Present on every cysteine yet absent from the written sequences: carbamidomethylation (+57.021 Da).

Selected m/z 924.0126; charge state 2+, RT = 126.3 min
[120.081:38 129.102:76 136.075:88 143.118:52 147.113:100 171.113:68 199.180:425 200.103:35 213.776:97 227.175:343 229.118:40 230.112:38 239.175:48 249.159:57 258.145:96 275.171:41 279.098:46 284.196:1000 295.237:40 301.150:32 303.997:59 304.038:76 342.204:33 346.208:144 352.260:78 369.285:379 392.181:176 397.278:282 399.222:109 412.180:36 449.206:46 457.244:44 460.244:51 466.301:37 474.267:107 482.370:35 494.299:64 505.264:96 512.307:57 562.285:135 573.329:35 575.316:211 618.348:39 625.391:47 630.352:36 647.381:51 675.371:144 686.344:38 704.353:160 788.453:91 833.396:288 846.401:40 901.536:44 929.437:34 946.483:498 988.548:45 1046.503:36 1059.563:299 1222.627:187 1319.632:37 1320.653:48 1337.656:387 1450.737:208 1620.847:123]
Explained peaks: 147.11 y1; 275.17 y2; 346.21 y3; 474.27 y4; 575.32 y5; 704.35 y6; 833.40 y7; 946.48 y8; 1059.56 y9; 1222.63 y10; 1337.66 y11; 1450.74 y12; 1620.85 y14; 227.18 b2; 284.20 b3; 397.28 b4; 625.39 b6; 788.45 b7; 901.54 b8; 129.10 y1-H2O; 258.15 y2-NH3; 457.24 y4-NH3; 686.34 y6-H2O; 1319.63 y11-H2O; 199.18 a2; 369.29 a4; 143.12 internal LG-CO; 171.11 internal LG; 200.10 internal QA; 229.12 internal ID; 230.11 internal TQ; 279.10 internal DY; 301.15 internal TQA; 342.20 internal LID; 392.18 internal IDY; 399.22 internal GLID; 505.26 internal LIDY; 136.08 imm. Y
Possible peptides:
1. ILGLIDYIIEETQAQK (prob. 0.99)
Modified residues: none
Monoisotopic mass: 1846.0088 Da
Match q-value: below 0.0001
Source protein: Lon protease (lon, A0AAI8ML68)
Protein positions: 190-205
Measured neutral mass: 1846.011 Da
Order not shown by the fragments: none

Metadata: The sample derives from Helicobacter cinaedi CCUG 18818 = ATCC BAA-847. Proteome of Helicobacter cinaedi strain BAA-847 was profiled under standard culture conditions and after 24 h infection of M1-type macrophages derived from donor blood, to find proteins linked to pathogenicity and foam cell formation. Experimental condition: strain: ATCC BAA-847. Digestion of the proteins employed trypsin. Instrument for these spectra: Q Exactive HF.